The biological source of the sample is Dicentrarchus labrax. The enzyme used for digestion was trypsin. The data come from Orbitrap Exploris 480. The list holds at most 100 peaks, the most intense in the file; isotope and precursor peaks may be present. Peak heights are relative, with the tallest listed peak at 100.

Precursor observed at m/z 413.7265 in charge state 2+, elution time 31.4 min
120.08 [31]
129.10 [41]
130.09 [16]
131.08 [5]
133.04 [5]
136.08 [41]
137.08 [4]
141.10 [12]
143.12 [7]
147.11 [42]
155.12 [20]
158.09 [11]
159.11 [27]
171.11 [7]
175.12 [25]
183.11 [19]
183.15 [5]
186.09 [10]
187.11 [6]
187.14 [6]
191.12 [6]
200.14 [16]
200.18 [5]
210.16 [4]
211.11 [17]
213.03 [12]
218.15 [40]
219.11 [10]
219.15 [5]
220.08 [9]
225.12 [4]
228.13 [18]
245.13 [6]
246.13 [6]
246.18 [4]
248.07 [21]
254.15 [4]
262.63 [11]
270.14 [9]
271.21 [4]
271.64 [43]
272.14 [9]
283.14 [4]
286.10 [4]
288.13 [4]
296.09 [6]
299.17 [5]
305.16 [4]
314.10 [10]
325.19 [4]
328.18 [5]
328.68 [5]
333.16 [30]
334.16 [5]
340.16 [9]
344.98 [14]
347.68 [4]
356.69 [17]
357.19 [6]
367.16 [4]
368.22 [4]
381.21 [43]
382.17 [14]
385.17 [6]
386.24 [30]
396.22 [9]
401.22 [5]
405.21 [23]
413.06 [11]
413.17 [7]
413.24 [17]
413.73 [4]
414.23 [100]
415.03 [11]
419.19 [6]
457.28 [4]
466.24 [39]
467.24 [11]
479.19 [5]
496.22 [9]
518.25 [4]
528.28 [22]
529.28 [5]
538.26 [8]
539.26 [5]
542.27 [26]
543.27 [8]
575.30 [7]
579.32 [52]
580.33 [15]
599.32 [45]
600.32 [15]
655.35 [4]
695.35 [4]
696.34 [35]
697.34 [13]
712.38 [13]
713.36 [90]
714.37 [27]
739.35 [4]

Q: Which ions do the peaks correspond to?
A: y1 (147.11), y2 (218.15), y3 (381.21), y4 (528.28), y5 (599.32), y6 (713.36), b2 (228.13), b3 (299.17), y1-18 (129.10), y1-17 (130.09), y6-17 (696.34), b2-17 (211.11), a2 (200.14), prec-17^2 (405.21), internal-NAF (333.16), internal-NAFY (496.22), immonium F (120.08), immonium Y (136.08), immonium Y 13C (137.08), y2 13C (219.15), internal-NAF 13C (334.16), y4 13C (529.28), y5 13C (600.32), y6-17 13C (697.34), y6 13C (714.37)

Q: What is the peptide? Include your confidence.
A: INAFYAK [0.99]

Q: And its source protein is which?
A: Vitellogenin domain-containing protein (apobb.1, A0A8C4GX89), residues 2190 to 2196.

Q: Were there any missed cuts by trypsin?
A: Missed cleavages: none.

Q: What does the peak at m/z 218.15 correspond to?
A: Identity of m/z 218.15: y2 - the last 2 residues (AK), charge 1+.